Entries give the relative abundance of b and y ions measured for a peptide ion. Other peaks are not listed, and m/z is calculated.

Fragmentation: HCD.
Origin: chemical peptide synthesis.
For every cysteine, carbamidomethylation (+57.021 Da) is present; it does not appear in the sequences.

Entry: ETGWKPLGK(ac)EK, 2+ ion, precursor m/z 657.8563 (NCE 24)
147.113 [9] [y1] 231.098 [4] [b2] 276.155 [7] [y2] 288.119 [9] [b3] 421.261 [5] [y7^2]
446.261 [2] [y3] 474.198 [15] [b4] 503.282 [8] [y4] 514.300 [4] [y8^2] 542.811 [30] [y9^2]
593.335 [42] [y10^2] 602.293 [5] [b5] 616.366 [1] [y5] 713.419 [100] [y6] 812.430 [3] [b7]
841.514 [28] [y7] 1027.594 [4] [y8] 1039.557 [5] [b9] 1084.615 [8] [y9] 1168.600 [9] [b10]

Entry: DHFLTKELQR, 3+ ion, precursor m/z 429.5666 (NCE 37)
175.119 [32] [y1] 253.093 [100] [b2] 303.178 [19] [y2] 337.203 [4] [y5^2] 387.727 [4] [y6^2]
400.162 [61] [b3] 416.262 [51] [y3] 444.269 [2] [y7^2] 513.246 [7] [b4] 545.304 [67] [y4]
614.293 [2] [b5] 673.399 [17] [y5] 774.447 [19] [y6] 887.531 [3] [y7]

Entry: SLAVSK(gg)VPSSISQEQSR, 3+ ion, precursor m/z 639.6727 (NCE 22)
201.123 [45] [b2] 262.151 [3] [y2] 272.160 [47] [b3] 324.159 [2] [y5^2] 367.675 [4] [y6^2]
371.229 [14] [b4] 390.210 [5] [y3] 424.217 [4] [y7^2] 458.261 [5] [b5] 519.252 [10] [y4]
559.775 [43] [y10^2] 609.310 [14] [y11^2] 635.854 [2] [b12^2] 647.311 [14] [y5] 700.399 [6] [b6]
730.379 [20] [y12^2] 734.343 [44] [y6] 773.895 [83] [y13^2] 799.467 [20] [b7] 823.429 [42] [y14^2]
847.427 [7] [y7] 858.947 [100] [y15^2] 934.459 [5] [y8] 983.552 [3] [b9] 1021.491 [5] [y9]
1070.584 [6] [b10] 1118.544 [53] [y10] 1183.668 [3] [b11] 1217.612 [6] [y11]

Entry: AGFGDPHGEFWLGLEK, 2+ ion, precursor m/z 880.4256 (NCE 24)
147.113 [14] [y1] 276.155 [11] [y2] 446.261 [16] [y4] 448.183 [32] [b5] 559.345 [11] [y5]
608.311 [7] [y10^2] 656.838 [100] [y11^2] 682.294 [19] [b7] 686.309 [11] [b13^2] 739.316 [5] [b8]
742.852 [23] [b14^2] 807.373 [8] [b15^2] 816.396 [12] [y14^2] 844.907 [10] [y15^2] 892.493 [13] [y7]
1078.557 [15] [y9] 1201.506 [8] [b11] 1215.616 [6] [y10] 1312.668 [51] [y11] 1314.590 [10] [b12]
1371.612 [6] [b13] 1484.696 [12] [b14] 1613.738 [10] [b15]

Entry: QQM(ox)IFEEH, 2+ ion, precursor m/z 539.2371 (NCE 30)
156.077 [83] [y1] 257.124 [12] [b2] 285.119 [32] [y2] 404.160 [5] [b3] 411.179 [13] [y6^2]
414.162 [37] [y3] 475.208 [3] [y7^2] 517.244 [2] [b4] 561.230 [100] [y4] 674.314 [36] [y5]
821.350 [26] [y6]

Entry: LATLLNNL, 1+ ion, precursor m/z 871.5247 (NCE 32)
185.128 [12] [b2] 246.145 [16] [y2] 286.176 [100] [b3] 360.188 [22] [y3] 399.260 [68] [b4]
473.272 [13] [y4] 512.344 [10] [b5] 626.387 [11] [b6]

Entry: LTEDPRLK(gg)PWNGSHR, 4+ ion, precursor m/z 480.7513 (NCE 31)
175.119 [27] [y1] 200.109 [2] [y3^2] 215.139 [45] [b2] 228.619 [5] [y4^2] 285.641 [5] [y5^2]
312.178 [5] [y2] 344.182 [2] [b3] 399.210 [13] [y3] 427.207 [36] [y7^2] 456.231 [73] [y4]
459.209 [23] [b4] 487.932 [75] [y11^3] 526.275 [4] [y12^3] 548.276 [9] [y8^2] 569.289 [8] [y13^3]
570.274 [72] [y5] 602.971 [18] [y14^3] 682.868 [3] [y10^2] 712.362 [4] [b6] 731.395 [100] [y11^2]
732.883 [8] [b11^2] 756.354 [19] [y6] 788.908 [14] [y12^2] 853.406 [54] [y7]

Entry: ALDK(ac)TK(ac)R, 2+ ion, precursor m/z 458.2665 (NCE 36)
175.119 [40] [y1] 185.128 [15] [b2] 300.155 [17] [b3] 308.692 [3] [y4^2] 345.224 [12] [y2]
446.272 [37] [y3] 616.378 [52] [y4] 731.405 [100] [y5] 741.414 [3] [b6]

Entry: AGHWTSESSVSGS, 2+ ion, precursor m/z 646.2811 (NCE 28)
106.050 [25] [y1] 163.071 [46] [y2] 250.103 [100] [y3] 266.125 [21] [b3] 349.172 [14] [y4]
385.167 [8] [b7^2] 428.683 [6] [b8^2] 436.204 [6] [y5] 452.204 [24] [b4] 472.199 [35] [b9^2]
521.733 [14] [b10^2] 523.236 [6] [y6] 553.252 [22] [b5] 565.249 [59] [b11^2] 593.760 [10] [b12^2]
640.284 [10] [b6] 739.310 [3] [y8] 769.326 [33] [b7] 856.358 [40] [b8] 943.390 [68] [b9]
1042.459 [56] [b10] 1129.491 [24] [b11] 1186.512 [2] [b12]